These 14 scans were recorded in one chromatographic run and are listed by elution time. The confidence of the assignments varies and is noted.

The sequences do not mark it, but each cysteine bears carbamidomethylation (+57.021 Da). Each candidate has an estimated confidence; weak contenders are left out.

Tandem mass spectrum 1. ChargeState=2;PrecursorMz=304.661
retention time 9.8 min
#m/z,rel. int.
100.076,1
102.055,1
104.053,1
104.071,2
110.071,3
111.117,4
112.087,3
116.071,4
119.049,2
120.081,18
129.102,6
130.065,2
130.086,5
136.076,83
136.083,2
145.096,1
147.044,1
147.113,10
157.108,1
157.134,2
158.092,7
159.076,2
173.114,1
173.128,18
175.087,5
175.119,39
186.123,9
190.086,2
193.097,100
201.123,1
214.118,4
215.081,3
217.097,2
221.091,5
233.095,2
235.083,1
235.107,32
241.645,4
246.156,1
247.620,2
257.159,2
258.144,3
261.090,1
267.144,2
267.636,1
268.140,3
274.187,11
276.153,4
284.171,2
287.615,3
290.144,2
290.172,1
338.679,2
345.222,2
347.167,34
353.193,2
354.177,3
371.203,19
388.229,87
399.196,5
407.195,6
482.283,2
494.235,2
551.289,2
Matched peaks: no ion series assigned
Proposed sequence: no reliable match
Observed mass: 607.307 Da

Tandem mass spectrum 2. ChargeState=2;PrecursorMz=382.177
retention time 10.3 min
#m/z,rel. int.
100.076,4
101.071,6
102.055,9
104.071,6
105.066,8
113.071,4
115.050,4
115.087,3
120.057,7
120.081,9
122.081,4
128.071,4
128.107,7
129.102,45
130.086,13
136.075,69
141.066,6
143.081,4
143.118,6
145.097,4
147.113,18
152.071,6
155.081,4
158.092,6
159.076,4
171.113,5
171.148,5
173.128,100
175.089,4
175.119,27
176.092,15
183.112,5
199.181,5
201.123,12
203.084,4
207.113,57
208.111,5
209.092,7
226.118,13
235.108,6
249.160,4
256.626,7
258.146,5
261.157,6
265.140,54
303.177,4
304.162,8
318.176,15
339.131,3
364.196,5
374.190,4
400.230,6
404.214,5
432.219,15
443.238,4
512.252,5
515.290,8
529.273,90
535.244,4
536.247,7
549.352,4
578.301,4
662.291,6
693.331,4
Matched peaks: no ion series assigned
Proposed sequence: no reliable match
Observed mass: 762.339 Da

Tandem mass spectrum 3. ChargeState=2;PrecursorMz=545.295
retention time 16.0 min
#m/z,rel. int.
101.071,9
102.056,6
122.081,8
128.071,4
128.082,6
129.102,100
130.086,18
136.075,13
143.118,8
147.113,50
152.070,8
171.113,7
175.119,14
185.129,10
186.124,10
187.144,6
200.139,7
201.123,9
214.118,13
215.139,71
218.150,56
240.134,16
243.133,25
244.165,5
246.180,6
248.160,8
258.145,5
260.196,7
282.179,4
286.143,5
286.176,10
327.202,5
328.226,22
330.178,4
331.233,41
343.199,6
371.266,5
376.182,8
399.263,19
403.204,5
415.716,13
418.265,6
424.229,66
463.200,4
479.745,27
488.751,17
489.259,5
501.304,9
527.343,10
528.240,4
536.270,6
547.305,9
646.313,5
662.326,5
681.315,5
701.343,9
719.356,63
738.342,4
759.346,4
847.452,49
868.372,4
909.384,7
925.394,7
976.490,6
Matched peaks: {"147.113": "y1", "218.150": "y2", "418.265": "y4", "719.356": "y7", "847.452": "y8", "424.229": "y8 2+", "976.490": "y9", "488.751": "y9 2+", "243.133": "b2", "129.102": "y1-H2O", "130.086": "y1-NH3", "200.139": "y2-H2O", "201.123": "y2-NH3", "701.343": "y7-H2O", "415.716": "y8-NH3 2+", "479.745": "y9-H2O 2+", "215.139": "a2", "143.118": "int. AV-CO", "171.113": "int. AV", "240.134": "int. EK-H2O", "258.145": "int. EK", "343.199": "int. AVTA", "102.056": "immonium E"}
Proposed sequence: LEKDDAVTAK
Assignment confidence: 90%
Elemental formula: C46H80N12O18
Calculated monoisotopic mass: 1088.5714 Da
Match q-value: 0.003
Observed mass: 1088.575 Da

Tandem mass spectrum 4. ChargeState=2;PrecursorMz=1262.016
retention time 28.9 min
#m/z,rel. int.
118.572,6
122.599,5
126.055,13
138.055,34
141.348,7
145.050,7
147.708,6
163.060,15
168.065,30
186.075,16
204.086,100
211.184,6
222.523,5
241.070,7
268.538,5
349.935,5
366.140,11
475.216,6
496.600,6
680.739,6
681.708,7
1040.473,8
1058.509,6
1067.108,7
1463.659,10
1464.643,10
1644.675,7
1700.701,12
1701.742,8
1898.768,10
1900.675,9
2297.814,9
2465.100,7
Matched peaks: no ion series assigned
Proposed sequence: not identified
Observed mass: 2522.017 Da

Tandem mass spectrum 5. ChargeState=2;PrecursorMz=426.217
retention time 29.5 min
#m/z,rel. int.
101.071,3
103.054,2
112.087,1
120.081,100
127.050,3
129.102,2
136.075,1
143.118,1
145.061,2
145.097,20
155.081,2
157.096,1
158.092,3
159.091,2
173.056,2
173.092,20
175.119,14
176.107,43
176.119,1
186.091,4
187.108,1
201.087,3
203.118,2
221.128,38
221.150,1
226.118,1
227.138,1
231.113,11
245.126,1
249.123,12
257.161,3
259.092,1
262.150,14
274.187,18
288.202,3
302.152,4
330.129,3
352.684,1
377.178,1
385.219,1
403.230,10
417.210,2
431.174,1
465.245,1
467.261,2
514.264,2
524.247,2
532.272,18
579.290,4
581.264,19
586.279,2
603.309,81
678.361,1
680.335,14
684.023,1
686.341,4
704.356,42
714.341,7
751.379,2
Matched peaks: {"175.119": "y1", "274.187": "y2", "403.230": "y3", "532.272": "y4", "603.309": "y5", "704.356": "y6", "352.684": "y6 2+", "249.123": "b2", "158.092": "y1-NH3", "257.161": "y2-NH3", "385.219": "y3-H2O", "514.264": "y4-H2O", "586.279": "y5-NH3", "686.341": "y6-H2O", "231.113": "b2-H2O", "302.152": "b3-H2O", "221.128": "a2", "417.210": "precursor-H2O 2+", "145.097": "int. TA-CO", "155.081": "int. TA-H2O", "173.092": "int. TA", "201.087": "int. AE", "259.092": "int. EE", "330.129": "int. AEE", "431.174": "int. TAEE", "112.087": "immonium R-NH3", "120.081": "immonium F"}
Proposed sequence: FTAEEVR
Assignment confidence: 98%
Elemental formula: C37H58N10O13
Calculated monoisotopic mass: 850.4185 Da
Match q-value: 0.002
Observed mass: 850.419 Da

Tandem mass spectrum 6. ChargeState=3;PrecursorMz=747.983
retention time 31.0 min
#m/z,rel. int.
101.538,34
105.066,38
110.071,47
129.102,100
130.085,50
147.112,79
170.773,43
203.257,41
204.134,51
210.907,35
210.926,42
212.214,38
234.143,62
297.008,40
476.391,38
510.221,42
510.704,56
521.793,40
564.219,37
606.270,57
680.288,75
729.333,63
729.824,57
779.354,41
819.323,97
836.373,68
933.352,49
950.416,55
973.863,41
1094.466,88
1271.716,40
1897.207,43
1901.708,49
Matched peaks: {"147.112": "y1", "680.288": "y6", "779.354": "y7", "836.373": "y8", "950.416": "y9", "1094.466": "y11", "819.323": "b8", "933.352": "b9", "510.704": "b10 2+", "129.102": "y1-H2O", "130.085": "y1-NH3", "510.221": "y10-H2O 2+", "110.071": "immonium H"}
Proposed sequence: HSSYSGEANSQGSNGVETDGMK
Assignment confidence: 90%
Elemental formula: C88H136N28O39S
Calculated monoisotopic mass: 2240.9240 Da
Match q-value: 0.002
Observed mass: 2240.927 Da

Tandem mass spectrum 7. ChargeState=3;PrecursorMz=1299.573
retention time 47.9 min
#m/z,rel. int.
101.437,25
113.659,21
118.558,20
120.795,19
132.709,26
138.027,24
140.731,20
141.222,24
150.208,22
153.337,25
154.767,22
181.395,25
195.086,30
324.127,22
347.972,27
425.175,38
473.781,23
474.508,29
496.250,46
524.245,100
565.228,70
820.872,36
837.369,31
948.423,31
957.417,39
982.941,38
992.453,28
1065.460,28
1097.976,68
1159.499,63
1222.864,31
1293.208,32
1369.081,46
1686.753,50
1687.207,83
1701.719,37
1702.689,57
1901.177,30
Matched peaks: no ion series assigned
Proposed sequence: unidentified
Observed mass: 3895.697 Da

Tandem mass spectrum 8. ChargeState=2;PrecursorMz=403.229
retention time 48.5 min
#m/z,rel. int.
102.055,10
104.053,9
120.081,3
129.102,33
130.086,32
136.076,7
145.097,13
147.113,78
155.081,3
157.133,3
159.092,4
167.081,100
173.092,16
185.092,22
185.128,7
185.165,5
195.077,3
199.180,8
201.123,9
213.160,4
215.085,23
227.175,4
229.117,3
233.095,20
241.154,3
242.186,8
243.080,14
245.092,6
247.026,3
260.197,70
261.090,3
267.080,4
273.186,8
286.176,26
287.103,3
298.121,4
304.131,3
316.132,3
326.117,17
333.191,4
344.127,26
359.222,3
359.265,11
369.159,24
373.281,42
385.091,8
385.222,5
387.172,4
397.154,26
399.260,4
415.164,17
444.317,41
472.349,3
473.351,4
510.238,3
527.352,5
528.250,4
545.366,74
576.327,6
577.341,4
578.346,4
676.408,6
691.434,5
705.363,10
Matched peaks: {"147.113": "y1", "260.197": "y2", "373.281": "y3", "444.317": "y4", "545.366": "y5", "273.186": "y5 2+", "676.408": "y6", "261.090": "b2", "129.102": "y1-H2O", "130.086": "y1-NH3", "242.186": "y2-H2O", "527.352": "y5-H2O", "243.080": "b2-H2O", "344.127": "b3-H2O", "415.164": "b4-H2O", "528.250": "b5-H2O", "102.055": "a1", "233.095": "a2", "145.097": "int. TA-CO", "155.081": "int. TA-H2O", "157.133": "int. AL-CO", "173.092": "int. TA", "185.128": "int. AL", "199.180": "int. LL-CO", "227.175": "int. LL", "286.176": "int. TAL", "304.131": "int. MTA", "399.260": "int. TALL", "104.053": "immonium M"}
Proposed sequence: EMTALLK
Assignment confidence: 98%
Elemental formula: C35H64N8O11S
Calculated monoisotopic mass: 804.4415 Da
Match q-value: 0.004
Observed mass: 804.443 Da

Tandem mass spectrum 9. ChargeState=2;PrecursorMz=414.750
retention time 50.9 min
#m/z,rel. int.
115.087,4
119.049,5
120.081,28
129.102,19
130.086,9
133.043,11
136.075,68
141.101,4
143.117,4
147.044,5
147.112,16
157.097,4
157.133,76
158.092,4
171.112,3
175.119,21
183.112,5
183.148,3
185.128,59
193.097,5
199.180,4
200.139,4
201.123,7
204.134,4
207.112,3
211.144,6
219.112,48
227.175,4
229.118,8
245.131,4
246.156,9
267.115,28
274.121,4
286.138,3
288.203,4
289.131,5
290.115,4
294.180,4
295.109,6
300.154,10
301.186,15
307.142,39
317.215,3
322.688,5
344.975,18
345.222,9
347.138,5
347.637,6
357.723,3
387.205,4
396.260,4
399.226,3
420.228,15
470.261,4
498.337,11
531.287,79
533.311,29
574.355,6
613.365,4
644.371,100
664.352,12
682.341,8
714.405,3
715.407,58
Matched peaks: {"175.119": "y1", "246.156": "y2", "345.222": "y3", "531.287": "y5", "644.371": "y6", "322.688": "y6 2+", "715.407": "y7", "185.128": "b2", "158.092": "y1-NH3", "157.133": "a2", "143.117": "int. AV-CO", "171.112": "int. AV", "201.123": "int. LD-CO", "229.118": "int. LD", "286.138": "int. DAV", "300.154": "int. ALD", "399.226": "int. LDAV"}
Proposed sequence: LALDAVAR
Assignment confidence: 85%
Elemental formula: C36H65N11O11
Calculated monoisotopic mass: 827.4865 Da
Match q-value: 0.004
Observed mass: 827.485 Da

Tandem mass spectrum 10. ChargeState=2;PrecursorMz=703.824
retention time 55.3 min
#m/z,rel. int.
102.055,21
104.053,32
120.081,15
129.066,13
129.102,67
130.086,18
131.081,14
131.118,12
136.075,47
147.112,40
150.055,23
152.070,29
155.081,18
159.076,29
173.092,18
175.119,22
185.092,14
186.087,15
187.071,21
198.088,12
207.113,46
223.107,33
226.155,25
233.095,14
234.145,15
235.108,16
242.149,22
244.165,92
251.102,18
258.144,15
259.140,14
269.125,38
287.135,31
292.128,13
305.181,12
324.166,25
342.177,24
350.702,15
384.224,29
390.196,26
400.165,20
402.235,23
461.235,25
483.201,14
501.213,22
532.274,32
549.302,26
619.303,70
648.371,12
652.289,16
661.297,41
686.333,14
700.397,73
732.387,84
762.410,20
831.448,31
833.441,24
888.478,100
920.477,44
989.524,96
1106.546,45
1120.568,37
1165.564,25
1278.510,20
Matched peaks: no ion series assigned
Proposed sequence: none found
Observed mass: 1405.633 Da

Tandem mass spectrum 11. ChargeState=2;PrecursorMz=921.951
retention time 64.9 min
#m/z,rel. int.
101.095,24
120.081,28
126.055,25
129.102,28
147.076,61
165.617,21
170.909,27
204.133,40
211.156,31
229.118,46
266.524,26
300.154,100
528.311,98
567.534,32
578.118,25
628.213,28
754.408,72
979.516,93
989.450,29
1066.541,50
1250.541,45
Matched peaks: {"204.133": "y2", "528.311": "y6", "754.408": "y8", "979.516": "y10", "1066.541": "y11", "229.118": "b2", "300.154": "b3", "129.102": "y1-H2O", "120.081": "immonium F"}
Proposed sequence: DIAFENSSPQPEPGAVGK
Assignment confidence: 90%
Elemental formula: C80H123N21O29
Calculated monoisotopic mass: 1841.8796 Da
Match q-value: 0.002
Observed mass: 1841.887 Da

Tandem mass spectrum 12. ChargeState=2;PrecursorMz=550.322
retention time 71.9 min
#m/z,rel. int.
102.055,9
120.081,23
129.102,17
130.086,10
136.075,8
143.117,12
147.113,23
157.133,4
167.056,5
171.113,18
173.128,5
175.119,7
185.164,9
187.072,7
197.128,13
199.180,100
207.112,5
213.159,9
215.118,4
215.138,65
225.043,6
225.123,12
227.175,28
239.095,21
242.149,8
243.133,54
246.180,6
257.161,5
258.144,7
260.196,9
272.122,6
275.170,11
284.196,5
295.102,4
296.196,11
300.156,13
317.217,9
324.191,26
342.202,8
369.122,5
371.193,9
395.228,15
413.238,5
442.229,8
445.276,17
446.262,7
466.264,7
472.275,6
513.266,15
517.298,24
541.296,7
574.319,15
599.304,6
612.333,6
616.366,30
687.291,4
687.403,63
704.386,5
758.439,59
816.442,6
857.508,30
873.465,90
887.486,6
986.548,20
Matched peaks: {"147.113": "y1", "246.180": "y2", "317.217": "y3", "446.262": "y4", "517.298": "y5", "616.366": "y6", "687.403": "y7", "758.439": "y8", "857.508": "y9", "243.133": "b2", "342.202": "b3", "413.238": "b4", "129.102": "y1-H2O", "130.086": "y1-NH3", "225.123": "b2-H2O", "324.191": "b3-H2O", "395.228": "b4-H2O", "466.264": "b5-H2O", "102.055": "a1", "215.138": "a2", "143.117": "int. VA-CO", "171.113": "int. VA", "185.164": "int. LV-CO", "213.159": "int. LV", "242.149": "int. VAA", "272.122": "int. AEA", "284.196": "int. LVA", "300.156": "int. VAE", "371.193": "int. AVAE"}
Proposed sequence: ELVAAVAEAVK
Assignment confidence: 99%
Elemental formula: C49H86N12O16
Calculated monoisotopic mass: 1098.6285 Da
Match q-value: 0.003
Observed mass: 1098.629 Da

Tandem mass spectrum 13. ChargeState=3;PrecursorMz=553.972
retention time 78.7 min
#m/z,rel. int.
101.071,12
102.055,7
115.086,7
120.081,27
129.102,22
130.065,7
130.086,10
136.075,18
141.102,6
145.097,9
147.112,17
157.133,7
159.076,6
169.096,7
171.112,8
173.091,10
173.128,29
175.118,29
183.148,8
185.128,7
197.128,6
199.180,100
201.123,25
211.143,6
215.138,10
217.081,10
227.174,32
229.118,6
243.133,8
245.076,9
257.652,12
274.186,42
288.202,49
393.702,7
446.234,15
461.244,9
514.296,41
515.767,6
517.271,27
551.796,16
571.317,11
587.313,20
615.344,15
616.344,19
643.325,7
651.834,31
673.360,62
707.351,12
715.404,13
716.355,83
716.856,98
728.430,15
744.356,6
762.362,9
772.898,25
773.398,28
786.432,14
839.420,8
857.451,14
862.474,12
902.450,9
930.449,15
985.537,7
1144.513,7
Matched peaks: no ion series assigned
Proposed sequence: unassigned
Observed mass: 1658.894 Da

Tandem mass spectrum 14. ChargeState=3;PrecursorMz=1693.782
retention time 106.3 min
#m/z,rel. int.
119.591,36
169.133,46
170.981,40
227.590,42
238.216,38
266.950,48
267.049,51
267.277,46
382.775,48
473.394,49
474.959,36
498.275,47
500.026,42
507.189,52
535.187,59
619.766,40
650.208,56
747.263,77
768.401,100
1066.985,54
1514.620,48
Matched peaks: no ion series assigned
Proposed sequence: not identified
Observed mass: 5078.324 Da

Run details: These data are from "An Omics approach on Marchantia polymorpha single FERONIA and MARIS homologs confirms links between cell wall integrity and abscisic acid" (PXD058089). The sample was prepared from Marchantia polymorpha. Sample conditions: run type: fraction series; material: thallus with rhizoids; pooled conditions: Tak-1, Tak-2, Mpfer-1, Mpmri-1; extract: strong cation exchange fractionation; fraction: SCX fraction 6. Peptides were produced with trypsin as the protease. Which instrument and fragmentation? Q Exactive Plus and HCD.